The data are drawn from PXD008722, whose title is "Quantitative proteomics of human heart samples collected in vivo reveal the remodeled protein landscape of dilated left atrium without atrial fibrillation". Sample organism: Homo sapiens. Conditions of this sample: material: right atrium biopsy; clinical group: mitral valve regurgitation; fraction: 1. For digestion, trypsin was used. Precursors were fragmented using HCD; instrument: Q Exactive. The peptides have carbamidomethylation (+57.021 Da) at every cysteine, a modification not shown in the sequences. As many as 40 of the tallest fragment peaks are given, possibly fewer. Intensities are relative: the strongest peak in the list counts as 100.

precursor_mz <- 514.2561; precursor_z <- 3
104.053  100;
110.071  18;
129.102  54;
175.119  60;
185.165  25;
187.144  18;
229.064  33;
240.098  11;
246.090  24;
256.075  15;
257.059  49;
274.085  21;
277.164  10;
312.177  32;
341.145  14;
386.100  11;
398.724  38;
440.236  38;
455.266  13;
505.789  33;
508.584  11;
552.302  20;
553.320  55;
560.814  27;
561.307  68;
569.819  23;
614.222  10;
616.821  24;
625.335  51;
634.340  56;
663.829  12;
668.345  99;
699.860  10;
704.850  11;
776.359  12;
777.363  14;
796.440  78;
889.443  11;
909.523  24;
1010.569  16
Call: (+27.99)-NMEQTIKDLQHR
Match confidence: 0.75
Fragment annotation: 104.053 Imm-M; 110.071 Imm-H; 175.119 y1; 246.090 a2; 256.075 b2-H2O; 257.059 b2-NH3; 274.085 b2; 277.164 y4++; 312.177 y2; 386.100 b3-NH3; 398.724 y6++; 440.236 y3; 455.266 y7++; 505.789 y8++; 508.584 precursor-NH3+++; 553.320 y4; 560.814 y9-H2O++; 561.307 y9-NH3++; 569.819 y9++; 614.222 b5-H2O; 625.335 y10-H2O++; 634.340 y10++; 668.345 y5; 699.860 y11++; 796.440 y6; 909.523 y7; 1010.569 y8